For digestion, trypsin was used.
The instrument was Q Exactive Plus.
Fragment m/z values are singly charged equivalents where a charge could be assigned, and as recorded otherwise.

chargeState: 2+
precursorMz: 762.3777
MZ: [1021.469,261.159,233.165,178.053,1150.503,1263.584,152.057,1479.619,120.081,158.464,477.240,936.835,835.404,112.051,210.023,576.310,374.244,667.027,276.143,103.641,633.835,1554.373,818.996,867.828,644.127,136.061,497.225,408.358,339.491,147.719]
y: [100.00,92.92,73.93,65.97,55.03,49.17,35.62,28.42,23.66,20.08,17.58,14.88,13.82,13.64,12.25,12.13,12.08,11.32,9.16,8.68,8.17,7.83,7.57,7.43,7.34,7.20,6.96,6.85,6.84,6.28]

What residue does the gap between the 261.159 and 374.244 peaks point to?
The distance between the peaks is 113.085, which fits the residue mass of leucine or isoleucine (L/I), 113.084.

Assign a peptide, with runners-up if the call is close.
  IFLEGEC(+57.02)VVTNSR (prob. 0.99)

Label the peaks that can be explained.
m/z 120.081: imm(F)
m/z 233.165: a2
m/z 261.159: b2
m/z 374.244: b3
m/z 477.240: y4
m/z 576.310: y5
m/z 835.404: y7
m/z 1021.469: y9
m/z 1150.503: y10
m/z 1263.584: y11

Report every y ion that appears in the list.
y4, y5, y7, y9, y10 and y11.